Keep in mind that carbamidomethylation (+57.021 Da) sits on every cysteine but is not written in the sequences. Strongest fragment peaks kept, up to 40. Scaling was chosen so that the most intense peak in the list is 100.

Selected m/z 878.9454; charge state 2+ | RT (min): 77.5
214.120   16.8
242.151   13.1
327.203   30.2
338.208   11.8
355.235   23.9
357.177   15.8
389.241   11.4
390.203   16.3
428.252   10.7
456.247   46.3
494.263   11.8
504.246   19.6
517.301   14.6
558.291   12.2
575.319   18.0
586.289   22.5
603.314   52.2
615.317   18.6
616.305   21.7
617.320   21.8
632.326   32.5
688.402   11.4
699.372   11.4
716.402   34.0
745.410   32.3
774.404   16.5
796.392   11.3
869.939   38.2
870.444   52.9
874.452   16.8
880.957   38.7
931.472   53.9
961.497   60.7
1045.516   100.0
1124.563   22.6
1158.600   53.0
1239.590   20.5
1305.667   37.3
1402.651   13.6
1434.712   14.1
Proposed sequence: QLIYDYPEQLFAEK - high
Modified residues: none; Elemental formula: C83H121N17O25; Monoisotopic mass: 1755.8720 Da; Precursor error: +2.4 ppm; Intensity explained: 30%; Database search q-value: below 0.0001; Measured neutral mass: 1755.876 Da
Assigned peaks:
| m/z | ion |
|---|---|
| 961.497 | y8 |
| 870.444 | precursor-H2O²⁺ iso1 |
| 869.939 | precursor-H2O²⁺ |
| 355.235 | b3 |
| 1124.563 | y9 |
| 616.305 | b5-NH3 |
| 1239.590 | y10 |
| 615.317 | b5-H2O |
| 1402.651 | y11 |
| 242.151 | b2 |
| 494.263 | y4 |
| 338.208 | b3-NH3 |
| 796.392 | b6 |

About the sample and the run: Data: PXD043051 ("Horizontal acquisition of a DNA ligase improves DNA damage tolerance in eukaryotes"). Species sampled: Adineta vaga. The sample: material: whole animal soluble protein extract. The proteins had been digested by trypsin. Mass spectrometer: timsTOF Pro.